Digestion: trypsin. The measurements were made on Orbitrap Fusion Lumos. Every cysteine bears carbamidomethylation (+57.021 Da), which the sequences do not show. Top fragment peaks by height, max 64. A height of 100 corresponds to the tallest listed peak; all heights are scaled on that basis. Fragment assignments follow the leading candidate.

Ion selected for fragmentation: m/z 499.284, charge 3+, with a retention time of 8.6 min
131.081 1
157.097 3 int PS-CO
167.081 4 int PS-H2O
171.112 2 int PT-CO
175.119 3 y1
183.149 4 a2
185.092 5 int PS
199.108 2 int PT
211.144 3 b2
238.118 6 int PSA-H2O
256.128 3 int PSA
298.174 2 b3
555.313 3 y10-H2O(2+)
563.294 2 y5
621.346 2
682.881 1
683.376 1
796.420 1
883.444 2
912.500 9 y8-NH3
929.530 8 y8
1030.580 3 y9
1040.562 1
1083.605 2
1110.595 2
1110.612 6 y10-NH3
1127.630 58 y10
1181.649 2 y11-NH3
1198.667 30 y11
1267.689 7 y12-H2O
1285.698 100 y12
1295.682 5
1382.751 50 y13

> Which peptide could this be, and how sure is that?
LPSAPTPLRPGFSR (99%)

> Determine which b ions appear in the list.
b2 and b3.

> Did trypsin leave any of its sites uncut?
None were missed.

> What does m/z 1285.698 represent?
You are looking at y12 at m/z 1285.698, which corresponds to the last 12 residues (SAPTPLRPGFSR), charge 1+.